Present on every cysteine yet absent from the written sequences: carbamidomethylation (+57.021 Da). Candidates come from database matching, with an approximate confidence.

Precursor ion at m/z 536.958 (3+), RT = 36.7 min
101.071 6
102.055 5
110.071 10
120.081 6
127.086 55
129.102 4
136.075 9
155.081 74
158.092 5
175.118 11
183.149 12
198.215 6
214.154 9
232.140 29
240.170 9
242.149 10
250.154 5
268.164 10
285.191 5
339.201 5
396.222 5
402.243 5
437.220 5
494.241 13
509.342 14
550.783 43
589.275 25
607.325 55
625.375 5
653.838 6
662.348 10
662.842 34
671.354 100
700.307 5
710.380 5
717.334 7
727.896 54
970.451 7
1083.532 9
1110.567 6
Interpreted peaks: y_1 +R at 175.118 | y_2 +G at 232.140 | y_5 +PME at 589.275 | y_6 +Q at 717.334 | y_7^2 +R at 437.220 | y_8^2 +N at 494.241 | y_9^2 +L at 550.783 | y_10^2 +I at 607.325 | y_11^2 +Q at 671.354 | y_12^2 +I at 727.896 | b_2 +GP at 155.081 | b_3 +I at 268.164 | b_4 +Q at 396.222 | y_1-NH3 at 158.092 | y_6-NH3 at 700.307 | y_8-NH3 at 970.451 | y_9-NH3 at 1083.532 | y_11-H2O^2 at 662.348 | y_11-NH3^2 at 662.842 | b_3-H2O at 250.154 | a_2 at 127.086 | a_3 at 240.170 | int. IQ-CO at 214.154 | int. IQ at 242.149 | int. PIQ at 339.201 | immonium Q at 101.071 | immonium E at 102.055
Putative peptide: GPIQILNRQPMEGR (firm, 99%)
Modified residues: none
Elemental formula: C68H117N23O20S
Theoretical neutral mass: 1607.8566 Da
Matched intensity: 87%
Source protein: DNA-directed RNA polymerase II subunit RPB2 (POLR2B, P30876)
Residues: 1065-1078
Protein's organism: Homo sapiens
Precursor neutral mass: 1607.852 Da

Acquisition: The sample under study is from Homo sapiens. The digestion used trypsin. Fragmentation type: HCD.